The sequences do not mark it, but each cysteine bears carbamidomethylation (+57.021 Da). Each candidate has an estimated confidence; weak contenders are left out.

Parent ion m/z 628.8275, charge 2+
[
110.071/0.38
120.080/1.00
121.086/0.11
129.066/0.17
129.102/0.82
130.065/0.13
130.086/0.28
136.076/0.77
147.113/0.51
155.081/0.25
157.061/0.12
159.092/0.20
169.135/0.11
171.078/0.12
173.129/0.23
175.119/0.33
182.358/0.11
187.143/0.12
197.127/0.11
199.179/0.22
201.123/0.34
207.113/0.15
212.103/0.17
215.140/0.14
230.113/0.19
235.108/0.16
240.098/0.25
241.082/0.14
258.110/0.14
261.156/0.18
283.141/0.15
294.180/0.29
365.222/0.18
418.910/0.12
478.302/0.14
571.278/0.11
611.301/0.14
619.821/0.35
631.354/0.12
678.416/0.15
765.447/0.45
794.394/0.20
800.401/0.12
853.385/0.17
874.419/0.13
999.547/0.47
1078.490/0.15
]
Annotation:
m/z 147.113: y1+ +K
m/z 294.180: y2+ +F
m/z 365.222: y3+ +A
m/z 478.302: y4+ +L
m/z 678.416: y6+ +SI
m/z 765.447: y7+ +S
m/z 999.547: y9+ +SF
m/z 258.110: b2+ +QE
m/z 129.102: y1-H2O+
m/z 130.086: y1-NH3+
m/z 240.098: b2-H2O+
m/z 241.082: b2-NH3+
m/z 874.419: b8-H2O+
m/z 230.113: a2+
m/z 619.821: precursor-H2O++
m/z 173.129: internal-SI-CO
m/z 201.123: internal-SI
m/z 207.113: internal-SF-CO
m/z 235.108: internal-SF
m/z 120.080: imm F
m/z 121.086: imm F M+1
Sequence: QESFSSILAFK
Reliability: high
Alternatives: none
Modifications: none
Formula: C58H89N13O18
Explained intensity: 57%
Cleavages seen: 7 of 10
Organism: Mus musculus

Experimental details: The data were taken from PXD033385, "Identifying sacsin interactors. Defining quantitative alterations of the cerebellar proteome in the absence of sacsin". The study's record names Homo sapiens and Mus musculus. Recorded for this sample: strain: C57BL/6; material: cerebellum; genotype: Sacs knockout; extract: whole tissue lysate (8 M urea); method: Orbitrap Exploris 480. The enzyme used for digestion was trypsin. Which fragmentation method? HCD.